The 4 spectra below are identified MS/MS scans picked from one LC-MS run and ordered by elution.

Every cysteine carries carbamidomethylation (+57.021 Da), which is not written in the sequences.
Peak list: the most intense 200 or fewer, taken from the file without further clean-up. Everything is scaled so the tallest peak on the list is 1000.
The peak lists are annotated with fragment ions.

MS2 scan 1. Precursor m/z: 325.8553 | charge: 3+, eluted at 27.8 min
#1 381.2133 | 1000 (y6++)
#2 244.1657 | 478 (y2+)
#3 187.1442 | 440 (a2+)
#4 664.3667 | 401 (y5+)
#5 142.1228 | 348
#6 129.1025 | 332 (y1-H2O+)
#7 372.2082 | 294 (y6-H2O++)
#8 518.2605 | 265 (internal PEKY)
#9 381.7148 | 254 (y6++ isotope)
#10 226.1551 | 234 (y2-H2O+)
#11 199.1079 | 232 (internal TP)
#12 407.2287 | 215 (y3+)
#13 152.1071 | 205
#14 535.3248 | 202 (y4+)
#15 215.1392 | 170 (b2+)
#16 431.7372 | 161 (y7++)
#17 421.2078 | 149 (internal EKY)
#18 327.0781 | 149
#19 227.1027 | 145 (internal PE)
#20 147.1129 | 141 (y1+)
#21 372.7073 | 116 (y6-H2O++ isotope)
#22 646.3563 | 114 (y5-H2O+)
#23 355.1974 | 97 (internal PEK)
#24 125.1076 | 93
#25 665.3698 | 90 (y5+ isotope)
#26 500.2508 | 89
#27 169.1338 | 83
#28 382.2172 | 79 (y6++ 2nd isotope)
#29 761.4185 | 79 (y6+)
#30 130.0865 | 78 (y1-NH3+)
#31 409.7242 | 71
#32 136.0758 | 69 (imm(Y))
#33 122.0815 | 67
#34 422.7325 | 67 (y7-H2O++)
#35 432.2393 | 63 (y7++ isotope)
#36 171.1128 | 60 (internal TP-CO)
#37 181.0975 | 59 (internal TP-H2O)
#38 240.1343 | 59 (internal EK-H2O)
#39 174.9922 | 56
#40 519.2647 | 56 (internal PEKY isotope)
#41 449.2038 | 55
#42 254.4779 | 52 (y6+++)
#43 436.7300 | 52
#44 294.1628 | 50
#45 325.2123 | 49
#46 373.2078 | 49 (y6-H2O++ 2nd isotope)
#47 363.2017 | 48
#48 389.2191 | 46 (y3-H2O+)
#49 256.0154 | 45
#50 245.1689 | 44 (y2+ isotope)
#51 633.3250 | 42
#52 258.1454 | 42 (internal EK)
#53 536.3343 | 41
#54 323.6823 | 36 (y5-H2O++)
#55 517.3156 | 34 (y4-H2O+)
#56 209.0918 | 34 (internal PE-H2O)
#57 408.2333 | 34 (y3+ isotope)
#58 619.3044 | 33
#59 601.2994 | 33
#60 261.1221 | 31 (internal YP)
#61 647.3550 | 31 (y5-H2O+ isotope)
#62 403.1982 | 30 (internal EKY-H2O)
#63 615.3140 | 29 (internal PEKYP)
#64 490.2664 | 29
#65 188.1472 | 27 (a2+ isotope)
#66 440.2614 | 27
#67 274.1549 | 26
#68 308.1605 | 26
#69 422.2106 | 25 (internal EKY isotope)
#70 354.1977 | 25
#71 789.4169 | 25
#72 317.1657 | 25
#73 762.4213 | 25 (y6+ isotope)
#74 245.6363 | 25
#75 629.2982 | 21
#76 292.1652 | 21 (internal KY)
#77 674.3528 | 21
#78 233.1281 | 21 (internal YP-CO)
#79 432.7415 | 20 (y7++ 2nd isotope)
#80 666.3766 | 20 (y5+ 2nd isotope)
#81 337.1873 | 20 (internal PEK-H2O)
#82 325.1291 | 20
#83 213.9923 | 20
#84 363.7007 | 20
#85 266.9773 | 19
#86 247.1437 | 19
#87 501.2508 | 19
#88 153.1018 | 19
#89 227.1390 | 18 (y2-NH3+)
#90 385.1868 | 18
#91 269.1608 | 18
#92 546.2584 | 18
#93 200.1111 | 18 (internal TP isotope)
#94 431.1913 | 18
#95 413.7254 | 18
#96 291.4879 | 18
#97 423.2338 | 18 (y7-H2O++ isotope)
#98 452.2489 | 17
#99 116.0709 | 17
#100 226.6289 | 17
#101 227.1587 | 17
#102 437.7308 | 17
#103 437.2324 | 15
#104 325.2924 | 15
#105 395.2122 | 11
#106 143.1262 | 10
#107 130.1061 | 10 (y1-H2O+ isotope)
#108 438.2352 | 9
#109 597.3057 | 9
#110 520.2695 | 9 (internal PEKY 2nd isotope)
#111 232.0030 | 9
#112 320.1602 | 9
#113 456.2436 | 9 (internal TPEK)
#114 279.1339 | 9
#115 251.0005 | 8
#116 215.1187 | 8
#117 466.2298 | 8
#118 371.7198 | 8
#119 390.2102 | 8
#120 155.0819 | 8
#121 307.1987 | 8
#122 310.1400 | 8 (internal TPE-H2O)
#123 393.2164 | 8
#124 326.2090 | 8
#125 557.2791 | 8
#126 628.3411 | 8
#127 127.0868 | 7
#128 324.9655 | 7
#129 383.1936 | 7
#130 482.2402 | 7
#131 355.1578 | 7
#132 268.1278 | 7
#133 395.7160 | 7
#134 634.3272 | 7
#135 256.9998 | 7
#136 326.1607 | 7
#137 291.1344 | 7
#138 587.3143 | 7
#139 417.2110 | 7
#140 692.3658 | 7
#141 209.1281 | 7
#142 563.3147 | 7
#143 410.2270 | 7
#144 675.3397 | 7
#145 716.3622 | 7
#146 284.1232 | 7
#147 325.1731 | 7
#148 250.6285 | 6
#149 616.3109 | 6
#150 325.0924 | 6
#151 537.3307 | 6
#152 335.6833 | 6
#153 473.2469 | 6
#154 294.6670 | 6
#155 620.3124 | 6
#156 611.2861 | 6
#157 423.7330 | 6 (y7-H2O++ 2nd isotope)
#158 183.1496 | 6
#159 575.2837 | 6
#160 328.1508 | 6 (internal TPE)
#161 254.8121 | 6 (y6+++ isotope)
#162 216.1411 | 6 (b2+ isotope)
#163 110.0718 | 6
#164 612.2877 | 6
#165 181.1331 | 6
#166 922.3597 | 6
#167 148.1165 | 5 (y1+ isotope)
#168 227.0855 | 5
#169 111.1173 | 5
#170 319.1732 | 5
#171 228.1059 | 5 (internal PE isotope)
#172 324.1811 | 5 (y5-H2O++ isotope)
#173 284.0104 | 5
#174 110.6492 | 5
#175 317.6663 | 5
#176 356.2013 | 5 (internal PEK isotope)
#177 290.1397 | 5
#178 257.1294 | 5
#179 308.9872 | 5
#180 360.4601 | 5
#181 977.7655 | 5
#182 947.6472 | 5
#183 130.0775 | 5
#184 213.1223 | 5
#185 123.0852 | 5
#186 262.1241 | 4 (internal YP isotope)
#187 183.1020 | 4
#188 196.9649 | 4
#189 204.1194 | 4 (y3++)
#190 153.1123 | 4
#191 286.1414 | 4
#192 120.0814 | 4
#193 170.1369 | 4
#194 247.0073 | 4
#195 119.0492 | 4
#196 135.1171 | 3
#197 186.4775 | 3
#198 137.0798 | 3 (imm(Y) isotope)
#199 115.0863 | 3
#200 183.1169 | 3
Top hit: LTPEKYPK
Probability correct: 99%
Lower-ranked matches: none found
Precursor error: +0.4 ppm
Backbone bonds with an ion: 7 of 7
Observed mass: 974.544 Da
Order taken from the database: none

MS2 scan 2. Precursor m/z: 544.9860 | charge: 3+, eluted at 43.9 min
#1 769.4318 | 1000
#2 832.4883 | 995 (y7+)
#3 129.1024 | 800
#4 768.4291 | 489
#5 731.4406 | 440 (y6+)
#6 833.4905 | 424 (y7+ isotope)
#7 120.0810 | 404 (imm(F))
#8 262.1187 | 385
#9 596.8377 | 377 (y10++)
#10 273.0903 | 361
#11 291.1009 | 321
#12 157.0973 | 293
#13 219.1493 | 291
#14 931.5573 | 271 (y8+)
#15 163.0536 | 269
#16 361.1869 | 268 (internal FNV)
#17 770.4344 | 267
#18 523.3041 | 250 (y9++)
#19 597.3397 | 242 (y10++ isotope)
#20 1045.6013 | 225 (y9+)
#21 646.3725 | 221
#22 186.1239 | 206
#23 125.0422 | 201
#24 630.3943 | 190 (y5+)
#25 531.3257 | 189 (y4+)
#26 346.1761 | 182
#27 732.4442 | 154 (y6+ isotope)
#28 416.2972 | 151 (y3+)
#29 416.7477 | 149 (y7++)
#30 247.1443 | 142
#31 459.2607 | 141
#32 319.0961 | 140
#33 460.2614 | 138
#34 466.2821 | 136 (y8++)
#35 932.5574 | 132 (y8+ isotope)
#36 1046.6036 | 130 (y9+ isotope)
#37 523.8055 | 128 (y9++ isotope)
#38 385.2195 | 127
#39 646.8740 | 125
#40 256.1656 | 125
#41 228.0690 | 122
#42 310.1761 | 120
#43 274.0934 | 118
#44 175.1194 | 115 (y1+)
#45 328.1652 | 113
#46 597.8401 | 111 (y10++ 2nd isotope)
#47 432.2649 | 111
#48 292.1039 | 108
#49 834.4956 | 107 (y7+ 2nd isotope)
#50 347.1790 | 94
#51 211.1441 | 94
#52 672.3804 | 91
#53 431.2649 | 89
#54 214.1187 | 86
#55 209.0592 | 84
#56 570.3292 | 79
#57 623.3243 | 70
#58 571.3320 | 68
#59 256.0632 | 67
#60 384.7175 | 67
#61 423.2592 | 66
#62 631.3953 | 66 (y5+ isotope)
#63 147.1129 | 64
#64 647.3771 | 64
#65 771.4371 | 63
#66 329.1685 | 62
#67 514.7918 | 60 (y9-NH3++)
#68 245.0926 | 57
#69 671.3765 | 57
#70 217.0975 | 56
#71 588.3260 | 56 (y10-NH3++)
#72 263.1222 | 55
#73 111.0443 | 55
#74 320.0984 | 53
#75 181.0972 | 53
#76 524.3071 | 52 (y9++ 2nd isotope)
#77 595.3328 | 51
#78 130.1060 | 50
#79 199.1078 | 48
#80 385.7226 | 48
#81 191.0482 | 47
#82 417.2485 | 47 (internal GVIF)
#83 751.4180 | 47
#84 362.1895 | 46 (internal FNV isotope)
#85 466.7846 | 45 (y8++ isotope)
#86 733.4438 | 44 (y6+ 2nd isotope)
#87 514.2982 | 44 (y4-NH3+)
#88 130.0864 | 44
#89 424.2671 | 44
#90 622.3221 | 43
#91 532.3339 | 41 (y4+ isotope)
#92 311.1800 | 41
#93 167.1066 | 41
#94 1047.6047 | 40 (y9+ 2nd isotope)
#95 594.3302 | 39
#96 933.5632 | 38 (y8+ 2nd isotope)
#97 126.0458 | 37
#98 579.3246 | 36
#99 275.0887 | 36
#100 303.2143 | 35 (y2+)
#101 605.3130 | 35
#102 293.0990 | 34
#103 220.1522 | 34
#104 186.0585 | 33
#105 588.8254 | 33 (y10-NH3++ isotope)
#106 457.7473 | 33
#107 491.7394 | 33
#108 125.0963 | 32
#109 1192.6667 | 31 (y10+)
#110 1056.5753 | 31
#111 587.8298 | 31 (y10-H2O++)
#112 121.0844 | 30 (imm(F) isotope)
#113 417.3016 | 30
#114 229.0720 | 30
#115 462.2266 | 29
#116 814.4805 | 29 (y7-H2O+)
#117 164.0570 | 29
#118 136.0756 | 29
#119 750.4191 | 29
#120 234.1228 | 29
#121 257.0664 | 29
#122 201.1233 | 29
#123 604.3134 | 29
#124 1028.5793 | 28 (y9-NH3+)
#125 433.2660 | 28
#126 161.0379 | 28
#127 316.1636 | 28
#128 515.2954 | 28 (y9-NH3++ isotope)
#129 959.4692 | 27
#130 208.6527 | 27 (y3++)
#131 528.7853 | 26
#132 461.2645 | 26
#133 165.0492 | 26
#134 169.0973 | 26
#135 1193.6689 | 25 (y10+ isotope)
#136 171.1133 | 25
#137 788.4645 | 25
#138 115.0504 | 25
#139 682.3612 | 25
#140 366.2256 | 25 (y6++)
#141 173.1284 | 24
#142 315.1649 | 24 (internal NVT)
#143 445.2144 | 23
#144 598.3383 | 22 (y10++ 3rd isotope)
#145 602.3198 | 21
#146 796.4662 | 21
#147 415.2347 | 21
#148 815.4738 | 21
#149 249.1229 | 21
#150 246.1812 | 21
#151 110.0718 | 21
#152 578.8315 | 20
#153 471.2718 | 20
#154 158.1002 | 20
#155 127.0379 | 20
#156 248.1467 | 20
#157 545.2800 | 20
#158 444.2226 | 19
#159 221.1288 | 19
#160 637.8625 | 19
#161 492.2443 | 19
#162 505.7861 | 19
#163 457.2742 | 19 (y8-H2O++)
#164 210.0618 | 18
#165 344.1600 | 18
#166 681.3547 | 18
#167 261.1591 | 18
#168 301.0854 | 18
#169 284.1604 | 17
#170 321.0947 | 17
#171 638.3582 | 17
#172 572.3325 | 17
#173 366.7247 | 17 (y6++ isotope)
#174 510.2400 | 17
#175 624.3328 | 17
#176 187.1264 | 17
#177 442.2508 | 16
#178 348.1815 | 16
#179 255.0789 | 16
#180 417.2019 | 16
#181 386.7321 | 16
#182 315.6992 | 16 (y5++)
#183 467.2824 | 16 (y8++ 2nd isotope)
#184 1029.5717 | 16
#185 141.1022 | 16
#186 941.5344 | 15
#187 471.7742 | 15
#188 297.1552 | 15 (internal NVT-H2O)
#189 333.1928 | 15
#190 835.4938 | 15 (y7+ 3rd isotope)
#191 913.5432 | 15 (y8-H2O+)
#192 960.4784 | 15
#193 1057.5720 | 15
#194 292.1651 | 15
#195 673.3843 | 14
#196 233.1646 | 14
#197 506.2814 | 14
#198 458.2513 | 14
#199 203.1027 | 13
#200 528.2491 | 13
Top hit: [+43.0058]-KGVIFNVTTVDLKR
Probability correct: 95%
Lower-ranked matches: K[+43.0058]GVIFNVTTVDLKR, 5%
These differ only in where the modification sits.
Precursor error: +0.2 ppm
Backbone bonds with an ion: 10 of 13
Observed mass: 1631.936 Da
Order taken from the database: K1-I4

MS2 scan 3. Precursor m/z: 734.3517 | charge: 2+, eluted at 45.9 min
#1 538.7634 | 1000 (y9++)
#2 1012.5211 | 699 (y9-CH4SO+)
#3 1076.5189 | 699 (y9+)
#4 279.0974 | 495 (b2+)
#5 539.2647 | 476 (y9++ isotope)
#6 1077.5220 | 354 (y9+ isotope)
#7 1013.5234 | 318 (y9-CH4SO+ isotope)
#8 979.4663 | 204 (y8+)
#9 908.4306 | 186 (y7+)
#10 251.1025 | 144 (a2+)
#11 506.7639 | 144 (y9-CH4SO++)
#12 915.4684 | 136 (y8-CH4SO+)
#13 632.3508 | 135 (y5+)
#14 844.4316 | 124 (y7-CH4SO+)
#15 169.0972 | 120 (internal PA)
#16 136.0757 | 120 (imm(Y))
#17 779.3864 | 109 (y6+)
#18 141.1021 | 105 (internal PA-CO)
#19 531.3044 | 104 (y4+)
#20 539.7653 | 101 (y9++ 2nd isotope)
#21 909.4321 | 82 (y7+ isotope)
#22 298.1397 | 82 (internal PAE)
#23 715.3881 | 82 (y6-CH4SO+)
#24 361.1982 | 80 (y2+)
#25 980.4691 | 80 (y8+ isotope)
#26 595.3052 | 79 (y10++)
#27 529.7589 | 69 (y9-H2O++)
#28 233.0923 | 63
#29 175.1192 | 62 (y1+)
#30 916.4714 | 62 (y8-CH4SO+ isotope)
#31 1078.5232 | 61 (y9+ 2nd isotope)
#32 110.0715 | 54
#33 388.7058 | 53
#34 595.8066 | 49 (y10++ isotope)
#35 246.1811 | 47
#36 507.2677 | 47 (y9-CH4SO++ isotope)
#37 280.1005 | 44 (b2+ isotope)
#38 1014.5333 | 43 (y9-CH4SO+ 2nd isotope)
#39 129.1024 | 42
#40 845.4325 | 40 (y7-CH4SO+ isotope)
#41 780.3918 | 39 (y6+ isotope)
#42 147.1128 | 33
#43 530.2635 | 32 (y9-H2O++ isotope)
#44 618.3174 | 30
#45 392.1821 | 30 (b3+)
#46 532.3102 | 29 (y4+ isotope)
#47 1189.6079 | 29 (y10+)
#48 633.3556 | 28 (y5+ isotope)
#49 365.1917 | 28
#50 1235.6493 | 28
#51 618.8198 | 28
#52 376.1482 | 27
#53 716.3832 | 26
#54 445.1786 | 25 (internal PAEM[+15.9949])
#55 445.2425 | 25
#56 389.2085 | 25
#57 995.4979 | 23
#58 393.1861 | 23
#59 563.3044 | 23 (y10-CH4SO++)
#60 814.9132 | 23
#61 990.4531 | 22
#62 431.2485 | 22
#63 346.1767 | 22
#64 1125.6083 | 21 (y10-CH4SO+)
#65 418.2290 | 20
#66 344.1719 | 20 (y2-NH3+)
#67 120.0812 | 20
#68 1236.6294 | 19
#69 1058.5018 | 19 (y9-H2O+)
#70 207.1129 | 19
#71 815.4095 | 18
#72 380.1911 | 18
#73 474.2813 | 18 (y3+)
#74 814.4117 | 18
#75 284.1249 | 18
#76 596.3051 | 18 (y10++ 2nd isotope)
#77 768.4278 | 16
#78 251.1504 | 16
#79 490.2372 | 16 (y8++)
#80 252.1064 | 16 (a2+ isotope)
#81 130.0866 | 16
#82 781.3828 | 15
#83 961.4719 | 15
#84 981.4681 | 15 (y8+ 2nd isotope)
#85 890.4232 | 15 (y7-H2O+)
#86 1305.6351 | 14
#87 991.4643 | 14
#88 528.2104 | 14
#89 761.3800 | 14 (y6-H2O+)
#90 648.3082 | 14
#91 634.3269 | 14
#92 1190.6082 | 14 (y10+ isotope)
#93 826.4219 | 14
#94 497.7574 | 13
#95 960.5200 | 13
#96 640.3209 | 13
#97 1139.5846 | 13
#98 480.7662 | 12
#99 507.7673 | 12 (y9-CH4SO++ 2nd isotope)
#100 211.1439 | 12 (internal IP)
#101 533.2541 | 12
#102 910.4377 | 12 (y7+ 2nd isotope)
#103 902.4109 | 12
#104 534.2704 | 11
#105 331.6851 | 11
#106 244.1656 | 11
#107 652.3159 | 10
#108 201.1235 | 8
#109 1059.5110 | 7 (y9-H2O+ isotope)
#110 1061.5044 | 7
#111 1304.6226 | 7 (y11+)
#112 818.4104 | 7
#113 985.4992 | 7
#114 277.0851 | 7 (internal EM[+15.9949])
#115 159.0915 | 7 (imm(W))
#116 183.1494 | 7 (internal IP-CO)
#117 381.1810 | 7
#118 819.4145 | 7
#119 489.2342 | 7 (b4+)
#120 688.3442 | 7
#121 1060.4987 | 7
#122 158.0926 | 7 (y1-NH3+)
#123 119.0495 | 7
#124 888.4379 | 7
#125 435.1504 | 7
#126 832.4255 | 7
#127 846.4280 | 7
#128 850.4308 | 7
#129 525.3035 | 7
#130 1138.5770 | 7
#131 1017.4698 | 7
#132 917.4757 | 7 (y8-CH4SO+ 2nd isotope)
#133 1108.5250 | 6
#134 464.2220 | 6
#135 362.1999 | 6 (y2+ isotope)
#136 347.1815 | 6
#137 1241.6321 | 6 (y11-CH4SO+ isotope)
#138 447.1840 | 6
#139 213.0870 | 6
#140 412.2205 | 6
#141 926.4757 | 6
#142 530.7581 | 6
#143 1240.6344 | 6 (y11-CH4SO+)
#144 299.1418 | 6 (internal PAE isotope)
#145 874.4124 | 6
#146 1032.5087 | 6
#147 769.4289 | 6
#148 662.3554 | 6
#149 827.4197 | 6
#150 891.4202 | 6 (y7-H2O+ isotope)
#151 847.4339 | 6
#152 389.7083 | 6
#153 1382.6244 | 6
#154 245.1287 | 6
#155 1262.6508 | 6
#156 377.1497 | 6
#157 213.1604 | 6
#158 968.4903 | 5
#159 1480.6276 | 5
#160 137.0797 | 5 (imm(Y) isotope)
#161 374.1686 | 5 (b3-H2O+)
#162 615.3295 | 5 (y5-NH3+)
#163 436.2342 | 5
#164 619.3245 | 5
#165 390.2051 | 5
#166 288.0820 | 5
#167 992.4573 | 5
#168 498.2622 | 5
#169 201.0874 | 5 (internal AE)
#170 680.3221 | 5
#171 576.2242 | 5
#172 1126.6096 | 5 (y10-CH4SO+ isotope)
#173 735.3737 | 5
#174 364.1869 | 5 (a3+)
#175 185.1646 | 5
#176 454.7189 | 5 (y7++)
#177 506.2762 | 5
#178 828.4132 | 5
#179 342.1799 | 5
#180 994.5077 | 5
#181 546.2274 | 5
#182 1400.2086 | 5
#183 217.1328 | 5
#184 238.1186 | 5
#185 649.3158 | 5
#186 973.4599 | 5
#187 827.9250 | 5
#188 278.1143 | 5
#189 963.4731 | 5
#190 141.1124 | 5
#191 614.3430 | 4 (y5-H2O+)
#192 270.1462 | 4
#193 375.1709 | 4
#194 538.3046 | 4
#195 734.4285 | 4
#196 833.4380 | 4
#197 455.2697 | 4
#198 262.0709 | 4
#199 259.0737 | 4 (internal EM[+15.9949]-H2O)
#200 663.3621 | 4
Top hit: YDIPAEM[+15.9949]TGLWR
Probability correct: 99%
Lower-ranked matches: none found
Precursor error: +1.7 ppm
Backbone bonds with an ion: 11 of 11
Observed mass: 1466.689 Da
Order taken from the database: none

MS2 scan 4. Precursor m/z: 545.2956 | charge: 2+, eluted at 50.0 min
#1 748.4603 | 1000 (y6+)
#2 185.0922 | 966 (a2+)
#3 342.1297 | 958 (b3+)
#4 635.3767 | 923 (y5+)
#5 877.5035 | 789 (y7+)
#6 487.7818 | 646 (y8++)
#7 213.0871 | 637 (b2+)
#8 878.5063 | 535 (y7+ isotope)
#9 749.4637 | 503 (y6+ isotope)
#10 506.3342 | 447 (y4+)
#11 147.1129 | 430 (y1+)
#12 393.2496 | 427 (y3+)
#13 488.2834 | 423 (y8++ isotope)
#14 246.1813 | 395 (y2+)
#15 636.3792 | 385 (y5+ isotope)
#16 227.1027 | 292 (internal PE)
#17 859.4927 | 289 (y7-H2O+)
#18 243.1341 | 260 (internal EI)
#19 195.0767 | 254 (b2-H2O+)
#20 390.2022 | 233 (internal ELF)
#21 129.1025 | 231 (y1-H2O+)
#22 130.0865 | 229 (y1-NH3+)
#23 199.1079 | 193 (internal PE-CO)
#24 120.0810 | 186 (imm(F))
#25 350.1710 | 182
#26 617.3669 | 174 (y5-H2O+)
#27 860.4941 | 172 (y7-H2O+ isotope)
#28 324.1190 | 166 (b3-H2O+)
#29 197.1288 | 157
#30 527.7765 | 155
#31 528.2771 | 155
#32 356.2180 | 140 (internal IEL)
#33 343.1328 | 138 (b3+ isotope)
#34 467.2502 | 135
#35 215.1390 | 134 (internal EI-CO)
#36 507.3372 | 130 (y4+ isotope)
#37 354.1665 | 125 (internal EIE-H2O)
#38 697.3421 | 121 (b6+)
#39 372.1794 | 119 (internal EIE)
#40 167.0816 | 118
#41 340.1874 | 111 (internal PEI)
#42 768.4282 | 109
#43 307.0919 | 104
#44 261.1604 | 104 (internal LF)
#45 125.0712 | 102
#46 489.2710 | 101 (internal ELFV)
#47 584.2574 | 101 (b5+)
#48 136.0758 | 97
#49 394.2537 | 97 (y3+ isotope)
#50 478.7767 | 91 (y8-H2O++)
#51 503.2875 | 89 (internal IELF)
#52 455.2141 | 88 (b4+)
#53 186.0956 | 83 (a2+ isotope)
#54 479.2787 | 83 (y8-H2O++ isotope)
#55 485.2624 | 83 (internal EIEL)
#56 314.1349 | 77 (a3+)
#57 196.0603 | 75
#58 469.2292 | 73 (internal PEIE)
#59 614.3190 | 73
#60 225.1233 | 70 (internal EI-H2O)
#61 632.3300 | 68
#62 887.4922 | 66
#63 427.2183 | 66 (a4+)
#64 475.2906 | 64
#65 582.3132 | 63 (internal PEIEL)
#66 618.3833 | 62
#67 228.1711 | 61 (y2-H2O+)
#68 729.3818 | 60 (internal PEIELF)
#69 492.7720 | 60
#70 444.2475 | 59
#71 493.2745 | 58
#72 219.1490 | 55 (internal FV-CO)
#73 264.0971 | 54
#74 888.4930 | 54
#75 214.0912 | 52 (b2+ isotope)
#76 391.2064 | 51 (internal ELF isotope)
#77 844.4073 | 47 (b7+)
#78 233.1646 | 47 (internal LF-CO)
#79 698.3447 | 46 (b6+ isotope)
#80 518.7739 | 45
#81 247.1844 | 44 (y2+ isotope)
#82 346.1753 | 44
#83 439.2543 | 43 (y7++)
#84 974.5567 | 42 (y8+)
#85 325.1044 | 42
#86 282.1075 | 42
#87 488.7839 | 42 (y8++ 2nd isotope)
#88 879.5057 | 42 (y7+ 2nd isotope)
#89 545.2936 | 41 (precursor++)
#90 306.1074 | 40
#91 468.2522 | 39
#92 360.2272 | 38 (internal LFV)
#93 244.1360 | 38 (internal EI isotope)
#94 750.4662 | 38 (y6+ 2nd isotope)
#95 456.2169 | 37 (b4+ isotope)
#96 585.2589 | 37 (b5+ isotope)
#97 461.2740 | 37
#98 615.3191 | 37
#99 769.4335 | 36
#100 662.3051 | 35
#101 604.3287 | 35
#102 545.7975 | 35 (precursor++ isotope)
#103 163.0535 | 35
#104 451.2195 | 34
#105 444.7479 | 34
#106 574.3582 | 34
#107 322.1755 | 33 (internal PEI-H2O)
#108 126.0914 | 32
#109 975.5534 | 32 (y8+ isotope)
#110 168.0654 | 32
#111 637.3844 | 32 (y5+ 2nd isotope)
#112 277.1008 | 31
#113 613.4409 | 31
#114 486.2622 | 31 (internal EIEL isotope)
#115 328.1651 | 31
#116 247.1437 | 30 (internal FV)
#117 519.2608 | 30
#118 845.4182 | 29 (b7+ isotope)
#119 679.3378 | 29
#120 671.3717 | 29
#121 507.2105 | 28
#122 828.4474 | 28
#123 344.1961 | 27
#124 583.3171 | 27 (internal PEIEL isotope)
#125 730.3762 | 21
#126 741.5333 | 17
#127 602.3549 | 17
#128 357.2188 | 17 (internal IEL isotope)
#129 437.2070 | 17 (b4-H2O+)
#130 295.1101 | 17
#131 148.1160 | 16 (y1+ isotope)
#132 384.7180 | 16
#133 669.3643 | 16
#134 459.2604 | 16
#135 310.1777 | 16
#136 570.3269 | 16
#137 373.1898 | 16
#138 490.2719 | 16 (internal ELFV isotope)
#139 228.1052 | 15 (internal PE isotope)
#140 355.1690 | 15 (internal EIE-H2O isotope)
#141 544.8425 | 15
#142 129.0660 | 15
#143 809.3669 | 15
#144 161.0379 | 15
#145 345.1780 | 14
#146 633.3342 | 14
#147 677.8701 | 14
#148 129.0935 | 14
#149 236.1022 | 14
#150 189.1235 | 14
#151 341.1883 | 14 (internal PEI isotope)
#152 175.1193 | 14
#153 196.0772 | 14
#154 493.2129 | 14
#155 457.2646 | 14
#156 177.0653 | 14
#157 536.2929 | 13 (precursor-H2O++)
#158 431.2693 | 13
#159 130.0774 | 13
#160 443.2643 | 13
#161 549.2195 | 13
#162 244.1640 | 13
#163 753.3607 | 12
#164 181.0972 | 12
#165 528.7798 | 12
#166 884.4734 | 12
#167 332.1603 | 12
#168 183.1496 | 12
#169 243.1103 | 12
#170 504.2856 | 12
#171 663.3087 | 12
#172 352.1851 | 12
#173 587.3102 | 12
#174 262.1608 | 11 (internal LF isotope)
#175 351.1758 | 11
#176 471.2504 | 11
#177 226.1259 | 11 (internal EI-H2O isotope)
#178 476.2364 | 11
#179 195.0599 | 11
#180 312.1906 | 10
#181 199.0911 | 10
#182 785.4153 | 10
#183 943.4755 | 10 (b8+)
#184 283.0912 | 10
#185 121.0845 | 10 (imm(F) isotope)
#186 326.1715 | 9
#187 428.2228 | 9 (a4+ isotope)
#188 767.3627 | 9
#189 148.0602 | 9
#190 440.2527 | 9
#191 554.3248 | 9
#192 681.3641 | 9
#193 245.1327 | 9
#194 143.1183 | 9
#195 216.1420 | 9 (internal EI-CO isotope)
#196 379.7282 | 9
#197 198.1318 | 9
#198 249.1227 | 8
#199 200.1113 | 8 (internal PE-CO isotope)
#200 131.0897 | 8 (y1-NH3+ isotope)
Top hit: DPEIELFVK
Probability correct: 99%
Lower-ranked matches: none found
Precursor error: +1.2 ppm
Backbone bonds with an ion: 8 of 8
Observed mass: 1088.577 Da
Order taken from the database: none

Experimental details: The sample derives from Homo sapiens. Fragmentation was done with HCD.